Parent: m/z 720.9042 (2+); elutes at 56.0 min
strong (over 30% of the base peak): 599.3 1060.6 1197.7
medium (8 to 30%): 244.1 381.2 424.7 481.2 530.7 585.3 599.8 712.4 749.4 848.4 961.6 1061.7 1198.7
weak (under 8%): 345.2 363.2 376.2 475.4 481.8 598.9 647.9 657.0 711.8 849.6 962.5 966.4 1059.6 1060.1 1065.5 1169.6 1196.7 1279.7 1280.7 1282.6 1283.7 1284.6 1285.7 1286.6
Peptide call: [TMTpro]-AVC[Carbamidomethyl]GGVLVHPQ
ID confidence: 99%
Alternative assignments: none found
Mods: a TMTpro tag on the N-terminus and carbamidomethylation on C3; Matched intensity: 74%; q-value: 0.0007; Neutral mass: 1439.794 Da; Order taken from the database: C3-V6
Fragment assignments: y2 (244.1); y3-H2O (363.2); b1 (376.2); y3 (381.2); b2 (475.4); b9^2+ (599.3); b10^2+ (647.9); parent-H2O^2+ (711.8); b5 or y7 (749.4); b6 (848.4); b6 isotope (849.6); b7 (961.6); b7 isotope (962.5); y9 (966.4); b8 (1060.6); b8 isotope (1061.7); y10 (1065.5); a9 (1169.6); b9 (1197.7); b9 isotope (1198.7)

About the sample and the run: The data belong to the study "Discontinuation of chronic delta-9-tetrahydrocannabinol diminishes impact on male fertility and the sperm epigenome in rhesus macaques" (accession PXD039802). Material from Macaca mulatta was analysed. Proteolytic enzyme: trypsin. Run on Orbitrap Fusion. The fragment scans are low resolution (about ±0.5 m/z).